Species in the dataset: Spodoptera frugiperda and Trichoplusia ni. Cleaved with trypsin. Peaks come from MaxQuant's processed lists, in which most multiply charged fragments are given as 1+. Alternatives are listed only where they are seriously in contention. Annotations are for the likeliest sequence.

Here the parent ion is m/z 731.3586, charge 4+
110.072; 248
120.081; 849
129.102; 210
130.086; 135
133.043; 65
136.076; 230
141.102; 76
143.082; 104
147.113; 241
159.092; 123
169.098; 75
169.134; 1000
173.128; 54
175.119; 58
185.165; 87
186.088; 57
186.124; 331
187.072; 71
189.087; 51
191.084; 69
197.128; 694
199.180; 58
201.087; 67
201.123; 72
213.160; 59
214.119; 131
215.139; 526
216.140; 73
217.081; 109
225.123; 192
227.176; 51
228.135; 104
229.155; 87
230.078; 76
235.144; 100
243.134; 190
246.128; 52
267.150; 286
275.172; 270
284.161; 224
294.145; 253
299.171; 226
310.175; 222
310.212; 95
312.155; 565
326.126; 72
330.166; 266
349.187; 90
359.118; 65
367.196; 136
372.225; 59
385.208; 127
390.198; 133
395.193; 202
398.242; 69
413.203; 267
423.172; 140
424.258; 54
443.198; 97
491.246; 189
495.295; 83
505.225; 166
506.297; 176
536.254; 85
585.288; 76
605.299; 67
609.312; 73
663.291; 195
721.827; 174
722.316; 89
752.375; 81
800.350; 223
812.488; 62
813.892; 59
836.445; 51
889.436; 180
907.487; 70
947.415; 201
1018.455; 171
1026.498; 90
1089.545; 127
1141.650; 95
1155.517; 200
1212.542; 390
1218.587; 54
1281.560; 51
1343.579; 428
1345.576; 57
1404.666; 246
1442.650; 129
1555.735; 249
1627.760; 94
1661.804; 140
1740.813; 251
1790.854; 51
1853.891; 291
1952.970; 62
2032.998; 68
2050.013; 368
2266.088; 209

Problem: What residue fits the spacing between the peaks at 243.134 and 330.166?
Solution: That is a gap of 87.032, so it matches serine (S) (residue mass 87.032).

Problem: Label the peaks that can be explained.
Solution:
- imm H, 110.072
- imm F, 120.081
- y(1)-H2O, 129.102
- y(1)-NH3, 130.086
- y(1), 147.113
- PV-CO internal, 169.134
- VL-CO internal, 185.165
- NA internal, 186.088
- SE-CO internal, 189.087
- PV internal, 197.128
- y(2)-NH3, 201.123
- VL internal, 213.160
- a(2), 215.139
- a(2) isotope, 216.140
- SE internal, 217.081
- b(2)-H2O, 225.123
- LN internal, 228.135
- b(2), 243.134
- y(5)++, 246.128
- y(3), 275.172
- PVS internal, 284.161
- LNA internal, 299.171
- PVL internal, 310.212
- b(3)-H2O, 312.155
- MGH internal, 326.126
- b(3), 330.166
- y(4), 390.198
- VLNA internal, 398.242
- PVSE internal, 413.203
- PVLN internal, 424.258
- b(4)-H2O, 443.198
- y(5), 491.246
- PVLNA internal, 495.295
- y(7), 663.291
- y(14)++, 721.827
- y(8), 800.350
- y(16)++, 813.892
- y(9), 947.415
- y(10), 1018.455
- y(11), 1155.517
- y(12), 1212.542
- y(13), 1343.579
- y(14), 1442.650
- y(15), 1555.735
- y(17), 1740.813
- y(18), 1853.891
- y(19), 1952.970
- y(20)-NH3, 2032.998
- y(20), 2050.013
- y(22), 2266.088

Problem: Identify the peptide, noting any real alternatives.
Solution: ELSMPVSEPVLNALVMGHAFHGDTDGAK
Probability: 0.99
Other candidates: none

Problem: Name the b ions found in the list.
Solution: b2 and b3.

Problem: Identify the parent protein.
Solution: SFRICE_009650 (SFRICE_009650, A0A2H1WV81, Spodoptera frugiperda), residues 201 to 228; number of other genes with the same peptide: 1.

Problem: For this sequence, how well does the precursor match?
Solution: theoretical_mz=731.3586; error=0.0 ppm.